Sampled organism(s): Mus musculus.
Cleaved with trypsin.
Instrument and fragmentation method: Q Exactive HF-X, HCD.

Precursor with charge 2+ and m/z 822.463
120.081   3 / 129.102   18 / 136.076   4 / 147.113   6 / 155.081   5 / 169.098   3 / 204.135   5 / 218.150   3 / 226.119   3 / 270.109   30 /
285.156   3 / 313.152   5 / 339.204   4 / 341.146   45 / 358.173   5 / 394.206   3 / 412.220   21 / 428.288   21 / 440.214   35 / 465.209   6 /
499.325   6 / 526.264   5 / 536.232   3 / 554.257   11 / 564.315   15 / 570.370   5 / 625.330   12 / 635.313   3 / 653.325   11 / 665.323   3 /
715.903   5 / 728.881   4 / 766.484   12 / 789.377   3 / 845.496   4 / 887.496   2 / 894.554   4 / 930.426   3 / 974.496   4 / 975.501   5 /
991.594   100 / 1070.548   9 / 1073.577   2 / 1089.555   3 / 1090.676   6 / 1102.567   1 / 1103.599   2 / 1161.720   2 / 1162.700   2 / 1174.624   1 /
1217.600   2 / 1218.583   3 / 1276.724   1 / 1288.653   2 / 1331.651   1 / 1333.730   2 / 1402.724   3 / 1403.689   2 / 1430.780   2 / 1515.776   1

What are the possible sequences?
{"GGVPGDAVPGAPVAAPLAK": 0.99}

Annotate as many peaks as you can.
129.102: y1-H2O
147.113: y1
155.081: int PG
169.098: int AP
218.150: y2
226.119: int PGA
270.109: int PGD
339.204: int APVA
341.146: int PGDA
428.288: y4
440.214: int PGDAV
465.209: b6-H2O
499.325: y5
526.264: a7
554.257: b7
625.330: a8
635.313: b8-H2O
653.325: b8
715.903: y16++
766.484: y8
894.554: y10
975.501: b12
991.594: y11
1090.676: y12
1276.724: y14

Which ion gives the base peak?
m/z 991.594: y11, the last 11 residues (PGAPVAAPLAK), charge 1+.

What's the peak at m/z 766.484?
m/z 766.484, ion y8, the last 8 residues (PVAAPLAK), charge 1+.